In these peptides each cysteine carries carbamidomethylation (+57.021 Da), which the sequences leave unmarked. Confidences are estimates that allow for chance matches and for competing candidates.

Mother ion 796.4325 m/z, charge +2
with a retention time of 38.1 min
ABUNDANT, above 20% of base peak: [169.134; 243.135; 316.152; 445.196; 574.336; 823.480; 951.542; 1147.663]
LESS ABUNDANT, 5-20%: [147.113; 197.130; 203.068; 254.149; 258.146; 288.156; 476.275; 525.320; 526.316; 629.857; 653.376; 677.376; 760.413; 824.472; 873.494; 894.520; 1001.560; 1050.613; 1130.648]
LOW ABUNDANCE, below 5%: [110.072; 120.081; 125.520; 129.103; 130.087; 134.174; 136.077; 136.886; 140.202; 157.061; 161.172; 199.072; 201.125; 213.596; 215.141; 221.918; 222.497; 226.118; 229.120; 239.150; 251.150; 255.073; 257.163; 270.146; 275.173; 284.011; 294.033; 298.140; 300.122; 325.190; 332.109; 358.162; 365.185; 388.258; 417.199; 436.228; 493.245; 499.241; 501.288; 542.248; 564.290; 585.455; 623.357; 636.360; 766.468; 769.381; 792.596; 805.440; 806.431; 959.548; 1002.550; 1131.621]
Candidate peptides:
- SDLEPVGAGIQHLQK [very high, 99%]
Modified residues: none
Formula: C69H114N20O23
Theoretical neutral mass: 1590.8366 Da
Error: +8.7 ppm
Intensity explained: 80%
Bonds covered: 13 of 14
Organism: Homo sapiens
Observed mass: 1590.850 Da
Annotated peaks:
1147.663: y11
574.336: y11++
951.542: y9
316.152: b3
823.480: y7
169.134: int. PV-CO
243.135: int. LE
445.196: b4
203.068: b2
525.320: y4
197.130: int. PV
1050.613: y10
476.275: y9++
653.376: y5
629.857: y12-H2O++
894.520: y8
258.146: y2-NH3
288.156: a3
1130.648: y11-NH3
147.113: y1
254.149: int. PVG
129.103: y1-H2O
417.199: a4
275.173: y2
325.190: int. PVGA
358.162: int. DLE
388.258: y3
130.087: y1-NH3
542.248: b5
215.141: int. LE-CO
766.468: y6
769.381: b8
298.140: b3-H2O
257.163: y2-H2O
201.125: int. DL-CO
251.150: int. HL
229.120: int. DL
110.072: H immonium

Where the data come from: The sample derives from Homo sapiens. Fragmentation: HCD.